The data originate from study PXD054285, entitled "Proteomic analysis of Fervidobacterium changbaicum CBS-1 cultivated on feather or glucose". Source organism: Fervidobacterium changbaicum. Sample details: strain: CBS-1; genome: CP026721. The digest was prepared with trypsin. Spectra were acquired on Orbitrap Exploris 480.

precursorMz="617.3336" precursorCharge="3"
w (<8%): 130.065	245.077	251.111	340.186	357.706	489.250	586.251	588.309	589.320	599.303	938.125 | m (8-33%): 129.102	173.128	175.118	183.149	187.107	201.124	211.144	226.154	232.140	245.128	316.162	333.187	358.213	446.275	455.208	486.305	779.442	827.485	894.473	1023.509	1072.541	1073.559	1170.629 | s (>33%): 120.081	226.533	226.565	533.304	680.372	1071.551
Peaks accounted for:
175.118  y1
232.140  y2
333.187  y3
446.275  y4
533.304  y5
680.372  y6
779.442  y7
894.473  y8
1023.509  y9
226.154  b2
486.305  b4
357.706  b6++
827.485  b7
1071.551  b9
1170.629  b10
316.162  y3-NH3
173.128  int SI-CO
183.149  int PI-CO
201.124  int SI
211.144  int PI
245.077  int ED
245.128  int PF
340.186  int PIE
358.213  int PFL
489.250  int PFLM
120.081  F immonium
Call: KPFLMPIEDVFSITGR (confidence 0.99)
Modifications: none | Calculated monoisotopic mass: 1848.9808 Da | Error: -1.0 ppm | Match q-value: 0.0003 | Protein's organism: Fervidobacterium changbaicum | Measured neutral mass: 1848.979 Da | Stretches of unproven order: K1-P2, F3-L4, M5-P6